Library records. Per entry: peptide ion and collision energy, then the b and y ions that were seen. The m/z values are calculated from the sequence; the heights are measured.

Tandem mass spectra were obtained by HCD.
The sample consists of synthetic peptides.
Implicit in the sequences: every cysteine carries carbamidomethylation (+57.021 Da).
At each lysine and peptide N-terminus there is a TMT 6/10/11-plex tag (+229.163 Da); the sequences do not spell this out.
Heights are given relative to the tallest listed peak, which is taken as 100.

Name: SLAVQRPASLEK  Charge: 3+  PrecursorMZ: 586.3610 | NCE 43
'317.202': 36 "b1"
'376.276': 36 "y1"
'430.286': 37 "b2"
'437.266': 3 "y6^2"
'442.779': 15 "b6^2"
'501.323': 100 "b3"
'505.318': 28 "y2"
'515.316': 2 "y7^2"
'570.340': 5 "b9^2"
'579.346': 3 "y8^2"
'600.392': 51 "b4"
'618.402': 14 "y3"
'628.880': 2 "y9^2"
'664.398': 7 "y10^2"
'691.404': 5 "b11^2"
'705.434': 25 "y4"
'720.940': 6 "y11^2"
'728.450': 17 "b5"
'776.472': 13 "y5"
'873.524': 38 "y6"

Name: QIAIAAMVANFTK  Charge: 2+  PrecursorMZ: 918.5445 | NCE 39
'358.229': 100 "b1"
'376.276': 38 "y1"
'471.313': 53 "b2"
'477.323': 27 "y2"
'542.350': 75 "b3"
'624.392': 16 "y3"
'655.434': 36 "b4"
'726.471': 26 "b5"
'738.435': 15 "y4"
'797.508': 26 "b6"
'809.472': 19 "y5"
'908.540': 10 "y6"
'928.549': 14 "b7"
'1027.617': 8 "b8"
'1039.581': 8 "y7"
'1098.654': 4 "b9"
'1110.618': 9 "y8"
'1181.655': 13 "y9"
'1212.697': 2 "b10"
'1294.739': 5 "y10"
'1365.776': 6 "y11"
'1478.860': 3 "y12"

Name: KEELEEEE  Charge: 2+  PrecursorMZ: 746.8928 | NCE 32
'148.060': 11 "y1"
'277.103': 3 "y2"
'406.146': 2 "y3"
'479.802': 24 "b4^2"
'544.324': 78 "b5^2"
'587.428': 6 "b1"
'608.845': 100 "b6^2"
'673.366': 88 "b7^2"
'716.471': 4 "b2"
'845.513': 10 "b3"
'958.597': 6 "b4"
'1087.640': 10 "b5"
'1216.682': 6 "b6"

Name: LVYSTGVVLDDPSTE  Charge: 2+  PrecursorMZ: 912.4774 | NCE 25
'148.060': 3 "y1"
'249.108': 19 "y2"
'336.140': 3 "y3"
'343.254': 3 "b1"
'433.193': 100 "y4"
'442.323': 8 "b2"
'548.220': 22 "y5"
'605.386': 8 "b3"
'663.247': 6 "y6"
'692.418': 5 "b4"
'776.331': 18 "y7"
'793.466': 8 "b5"
'850.487': 10 "b6"
'875.399': 12 "y8"
'949.556': 47 "b7"
'1048.624': 52 "b8"
'1161.708': 25 "b9"
'1276.735': 22 "b10"
'1391.762': 51 "b11"
'1575.847': 2 "b13"

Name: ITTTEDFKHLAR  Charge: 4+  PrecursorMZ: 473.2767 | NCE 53
'175.119': 57 "y1"
'246.156': 23 "y2"
'248.653': 7 "y4^2"
'343.254': 100 "b1"
'359.240': 28 "y3"
'444.302': 44 "b2"
'496.299': 14 "y4"
'500.816': 3 "y6^2"
'545.350': 13 "b3"
'558.330': 2 "y7^2"
'646.397': 2 "b4"
'890.467': 2 "b6"

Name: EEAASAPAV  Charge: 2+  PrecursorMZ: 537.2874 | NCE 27
'118.086': 6 "y1"
'189.123': 5 "y2"
'286.176': 85 "y3"
'357.213': 4 "y4"
'630.330': 7 "b4"
'717.362': 25 "b5"
'788.399': 100 "b6"
'956.489': 7 "b8"

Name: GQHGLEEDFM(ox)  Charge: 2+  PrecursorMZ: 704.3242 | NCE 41
'166.053': 100 "y1"
'287.192': 23 "b1"
'313.122': 33 "y2"
'361.711': 51 "b5^2"
'415.250': 90 "b2"
'426.232': 64 "b6^2"
'490.754': 18 "b7^2"
'548.267': 49 "b8^2"
'552.309': 59 "b3"
'609.331': 74 "b4"
'722.415': 31 "b5"
'851.457': 18 "b6"
'980.500': 5 "b7"
'1095.527': 15 "b8"

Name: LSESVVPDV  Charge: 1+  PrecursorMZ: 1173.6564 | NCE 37
'330.166': 6 "y3"
'343.254': 20 "b1"
'429.234': 1 "y4"
'430.286': 13 "b2"
'559.329': 36 "b3"
'646.361': 100 "b4"
'745.429': 60 "b5"
'844.498': 16 "b6"
'1056.578': 2 "b8"